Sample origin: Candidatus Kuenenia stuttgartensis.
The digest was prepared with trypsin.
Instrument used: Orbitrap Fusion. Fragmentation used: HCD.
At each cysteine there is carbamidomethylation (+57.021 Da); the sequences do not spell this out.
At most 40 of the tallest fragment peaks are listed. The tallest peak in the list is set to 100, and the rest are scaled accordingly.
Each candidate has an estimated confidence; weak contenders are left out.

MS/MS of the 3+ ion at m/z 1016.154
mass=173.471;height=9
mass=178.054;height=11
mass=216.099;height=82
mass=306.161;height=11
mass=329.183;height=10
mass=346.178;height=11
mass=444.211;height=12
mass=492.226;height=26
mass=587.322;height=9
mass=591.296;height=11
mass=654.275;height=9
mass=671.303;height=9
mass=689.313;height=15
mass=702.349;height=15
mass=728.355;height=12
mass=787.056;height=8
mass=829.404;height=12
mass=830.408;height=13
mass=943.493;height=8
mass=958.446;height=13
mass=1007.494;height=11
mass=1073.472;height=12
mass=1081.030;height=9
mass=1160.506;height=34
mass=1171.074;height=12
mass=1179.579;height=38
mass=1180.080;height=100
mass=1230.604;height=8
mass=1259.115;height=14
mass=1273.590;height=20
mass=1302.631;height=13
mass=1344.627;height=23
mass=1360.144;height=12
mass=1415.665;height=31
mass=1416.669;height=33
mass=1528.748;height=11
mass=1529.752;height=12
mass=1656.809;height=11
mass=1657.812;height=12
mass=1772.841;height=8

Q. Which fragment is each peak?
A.
- 306.161: y(2) +MR
- 492.226: y(4) +GE
- 591.296: y(5) +V
- 728.355: y(6) +H
- 829.404: y(7) +T
- 958.446: y(8) +E
- 1073.472: y(9) +D
- 1160.506: y(10) +S
- 1273.590: y(11) +L
- 1344.627: y(12) +A
- 1415.665: y(13) +A
- 1528.748: y(14) +I
- 1656.809: y(16) +GA
- 1179.579: y(22)++
- 216.099: b(2) +TN
- 329.183: b(3) +I
- 444.211: b(4) +D
- 689.313: b(7) +SGT
- 1171.074: y(22)-NH3++
- 671.303: b(7)-H2O
- 346.178: PTF internal
- 587.322: PTFIQ internal
- 702.349: PTFIQD internal
- 830.408: y(7) iso1
- 1180.080: y(22)++ iso1
- 1416.669: y(13) iso1
- 1529.752: y(14) iso1
- 1657.812: y(16) iso1

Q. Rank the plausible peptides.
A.
1) TNIDSGTPTFIQDGAIAALSDETHVGEMR, probability 99%

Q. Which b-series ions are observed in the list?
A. b2, b3, b4 and b7.